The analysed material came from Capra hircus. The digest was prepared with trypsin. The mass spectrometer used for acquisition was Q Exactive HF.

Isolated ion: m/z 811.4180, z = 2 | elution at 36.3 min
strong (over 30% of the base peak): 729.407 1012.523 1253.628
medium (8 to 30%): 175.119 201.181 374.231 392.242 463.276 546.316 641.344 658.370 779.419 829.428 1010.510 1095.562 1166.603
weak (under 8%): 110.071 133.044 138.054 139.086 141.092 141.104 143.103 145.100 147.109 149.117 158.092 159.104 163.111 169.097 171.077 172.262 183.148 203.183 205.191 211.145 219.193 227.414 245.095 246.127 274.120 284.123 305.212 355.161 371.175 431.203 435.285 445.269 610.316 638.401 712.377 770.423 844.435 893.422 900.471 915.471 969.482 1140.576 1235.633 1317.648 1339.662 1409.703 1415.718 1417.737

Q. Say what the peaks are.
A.
133.044	immonium C(cam)
158.092	y1-NH3
169.097	int(PA)
175.119	y1
183.148	int(PL-CO)
211.145	int(PL)
245.095	int(M[+15.9949]P)
246.127	int(LC[+57.0215]-CO)
274.120	int(LC[+57.0215])
284.123	int(PAD)
305.212	whole tag
355.161	int(PADA)
371.175	int(PLC[+57.0215])
392.242	b1
431.203	y3-NH3
435.285	a2
445.269	b2-H2O
546.316	b3-CH4SO
610.316	b3
641.344	y5-NH3
658.370	y5
712.377	y6-NH3
729.407	y6
779.419	parent-CH4SO++
844.435	y7
900.471	b7-CH4SO
915.471	y8
1012.523	y9
1095.562	y10-CH4SO
1166.603	y11-CH4SO

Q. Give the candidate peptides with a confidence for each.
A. [+304.2054]-SAM[+15.9949]PADAPLC[+57.0215]LR (confidence 99%)

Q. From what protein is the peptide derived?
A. Fibromodulin (FMOD, A0A452G6M3), residues 358 to 369.

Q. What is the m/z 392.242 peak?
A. m/z 392.242 is identified as b1, representing the first residue (S), charge 1+.

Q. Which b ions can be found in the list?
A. b1 and b3.

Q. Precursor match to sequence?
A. Error -3.5 ppm vs. calculated m/z 811.4208.